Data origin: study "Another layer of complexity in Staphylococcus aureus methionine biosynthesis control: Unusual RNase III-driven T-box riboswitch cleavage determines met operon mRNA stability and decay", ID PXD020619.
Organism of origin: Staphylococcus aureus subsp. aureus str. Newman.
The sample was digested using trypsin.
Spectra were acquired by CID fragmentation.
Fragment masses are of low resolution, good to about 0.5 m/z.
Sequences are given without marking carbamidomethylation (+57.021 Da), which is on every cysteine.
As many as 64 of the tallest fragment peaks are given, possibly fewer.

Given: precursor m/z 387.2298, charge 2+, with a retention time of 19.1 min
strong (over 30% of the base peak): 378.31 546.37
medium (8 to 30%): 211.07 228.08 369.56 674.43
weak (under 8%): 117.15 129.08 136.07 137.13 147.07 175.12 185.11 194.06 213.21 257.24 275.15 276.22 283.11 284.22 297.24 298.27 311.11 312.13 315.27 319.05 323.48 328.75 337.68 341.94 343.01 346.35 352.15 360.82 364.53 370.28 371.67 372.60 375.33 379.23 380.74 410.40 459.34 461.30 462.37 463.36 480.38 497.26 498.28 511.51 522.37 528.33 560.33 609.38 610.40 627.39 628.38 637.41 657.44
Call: VQSLAQK, 0.99
Elemental formula: C33H60N10O11
Explained intensity: 68%
Cleavages seen: 5 of 6
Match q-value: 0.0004
Protein match: Phosphate acetyltransferase (pta, P65862)
Position in protein: 53-59
Species: Staphylococcus aureus
Order not fixed by the main ion series: Q6-K7
Peak assignments: 211.07 b2-NH3, 228.08 b2, 275.15 y2, 337.68 y6^2, 346.35 y3, 378.31 precursor-H2O^2, 459.34 y4, 546.37 y5, 657.44 y6-NH3, 674.43 y6